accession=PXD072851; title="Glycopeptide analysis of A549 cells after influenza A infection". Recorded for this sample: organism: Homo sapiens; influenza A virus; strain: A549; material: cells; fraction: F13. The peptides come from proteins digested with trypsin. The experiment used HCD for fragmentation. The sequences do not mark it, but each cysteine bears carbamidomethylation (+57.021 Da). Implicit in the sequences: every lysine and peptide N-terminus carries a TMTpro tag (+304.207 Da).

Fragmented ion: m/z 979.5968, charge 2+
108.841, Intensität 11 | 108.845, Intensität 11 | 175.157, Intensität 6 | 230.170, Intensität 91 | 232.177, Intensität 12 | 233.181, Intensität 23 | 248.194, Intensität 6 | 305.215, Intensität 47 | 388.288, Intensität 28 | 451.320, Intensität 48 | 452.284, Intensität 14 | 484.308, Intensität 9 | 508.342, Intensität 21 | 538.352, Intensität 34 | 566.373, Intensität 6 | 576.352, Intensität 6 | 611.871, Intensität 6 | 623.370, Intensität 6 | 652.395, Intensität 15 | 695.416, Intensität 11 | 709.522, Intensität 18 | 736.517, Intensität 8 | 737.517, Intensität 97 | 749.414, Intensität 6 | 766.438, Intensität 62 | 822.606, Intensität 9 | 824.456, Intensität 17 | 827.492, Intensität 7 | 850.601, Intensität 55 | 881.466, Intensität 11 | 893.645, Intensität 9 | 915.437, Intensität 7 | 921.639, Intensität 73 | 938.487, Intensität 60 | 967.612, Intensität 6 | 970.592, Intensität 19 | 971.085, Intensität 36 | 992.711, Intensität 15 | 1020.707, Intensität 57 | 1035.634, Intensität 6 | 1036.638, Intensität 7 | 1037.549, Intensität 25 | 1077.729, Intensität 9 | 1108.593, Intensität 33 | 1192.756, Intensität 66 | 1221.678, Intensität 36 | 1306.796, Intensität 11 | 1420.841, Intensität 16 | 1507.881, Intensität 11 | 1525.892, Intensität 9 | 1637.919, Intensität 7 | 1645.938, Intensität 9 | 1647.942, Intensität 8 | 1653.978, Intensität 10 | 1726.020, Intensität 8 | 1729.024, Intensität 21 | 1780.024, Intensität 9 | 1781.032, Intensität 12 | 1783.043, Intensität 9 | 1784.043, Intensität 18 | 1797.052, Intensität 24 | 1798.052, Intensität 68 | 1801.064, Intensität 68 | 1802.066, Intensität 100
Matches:
* KLAVGDNNSK: 99%
Modified residues: only the fixed ones; Formula: C67[13C]21H151N17[15N]6O25; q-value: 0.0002; From protein: Ras GTPase-activating-like protein IQGAP1 (IQGAP1, P46940); Observed mass: 1957.179 Da
Explained peaks: 737.517 = b1 | 921.639 = b3 | 1192.756 = b6 | 766.438 = y4 | 938.487 = y6 | 1020.707 = b4 | 850.601 = b2 | 451.320 = y1 | 305.215 = cleaved tag | 971.085 = parent-NH3^2 | 1221.678 = y9 | 538.352 = y2 | 1108.593 = y8 | 1037.549 = y7 | 970.592 = parent-H2O^2 | 709.522 = a1 | 1420.841 = b8 | 652.395 = y3 | 992.711 = a4 | 1306.796 = b7 | 1507.881 = b9 | 881.466 = y5 | 893.645 = a3 | 1077.729 = b5 | 822.606 = a2 | 749.414 = y4-NH3